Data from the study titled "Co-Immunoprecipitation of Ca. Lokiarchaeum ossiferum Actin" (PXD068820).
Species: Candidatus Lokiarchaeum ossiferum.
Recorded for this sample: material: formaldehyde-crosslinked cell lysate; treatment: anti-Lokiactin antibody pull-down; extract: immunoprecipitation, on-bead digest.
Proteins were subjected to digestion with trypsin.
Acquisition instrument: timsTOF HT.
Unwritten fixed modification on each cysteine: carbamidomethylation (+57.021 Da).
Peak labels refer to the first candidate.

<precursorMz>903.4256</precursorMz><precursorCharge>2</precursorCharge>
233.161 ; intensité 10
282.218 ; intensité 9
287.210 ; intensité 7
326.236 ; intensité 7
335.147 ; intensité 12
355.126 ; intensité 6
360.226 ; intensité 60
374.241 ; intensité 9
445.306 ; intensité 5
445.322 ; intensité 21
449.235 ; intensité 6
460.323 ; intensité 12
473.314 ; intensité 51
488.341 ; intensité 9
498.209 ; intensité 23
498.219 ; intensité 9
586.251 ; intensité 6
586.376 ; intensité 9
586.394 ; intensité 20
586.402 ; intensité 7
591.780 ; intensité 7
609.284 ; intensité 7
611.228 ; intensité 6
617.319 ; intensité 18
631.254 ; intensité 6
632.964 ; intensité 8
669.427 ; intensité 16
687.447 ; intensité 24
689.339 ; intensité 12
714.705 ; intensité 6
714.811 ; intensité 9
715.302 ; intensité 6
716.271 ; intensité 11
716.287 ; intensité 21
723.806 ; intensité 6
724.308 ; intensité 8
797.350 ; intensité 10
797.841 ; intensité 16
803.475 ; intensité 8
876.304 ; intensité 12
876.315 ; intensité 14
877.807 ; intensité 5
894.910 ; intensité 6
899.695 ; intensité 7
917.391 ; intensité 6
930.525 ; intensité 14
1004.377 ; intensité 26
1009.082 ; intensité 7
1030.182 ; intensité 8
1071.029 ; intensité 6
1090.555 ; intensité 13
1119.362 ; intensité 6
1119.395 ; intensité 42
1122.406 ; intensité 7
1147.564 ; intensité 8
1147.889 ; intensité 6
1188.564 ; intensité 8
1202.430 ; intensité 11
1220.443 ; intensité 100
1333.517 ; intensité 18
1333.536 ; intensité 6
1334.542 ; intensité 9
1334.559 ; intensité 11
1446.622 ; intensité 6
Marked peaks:
y9+: 1220.443
b3+: 360.226
b4+: 473.314
y8+: 1119.395
y7+: 1004.377
b6+: 687.447
y3+: 498.209
y5+: 716.287
b5+: 586.394
b6-H2O+: 669.427
y6+: 876.315
b8+: 930.525
b9+: 1090.555
y2+: 335.147
y9-H2O+: 1202.430
y12++: 797.350
int. LFL: 374.241
y11-H2O++: 714.811
y10+ iso1: 1334.542
y11++ iso1: 724.308
y11++: 723.806
precursor-NH3++: 894.910
y10+: 1333.536
y11+: 1446.622
y11-NH3++: 715.302
Proposed peptide: VLFLITDQCSMYCR, 99%
PTMs: only the fixed ones
Molecular formula: C78H124N20O23S3
Calculated monoisotopic mass: 1804.8310 Da
Share of listed intensity explained: 61%
Bond coverage: 10 of 13
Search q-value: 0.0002
From protein: L-lysine 2,3-aminomutase (NEF87_002590, A0ABY6HS13)
Taxon: Candidatus Lokiarchaeum
Residues the ladder does not order: V1-L2, S10-M11, C13-R14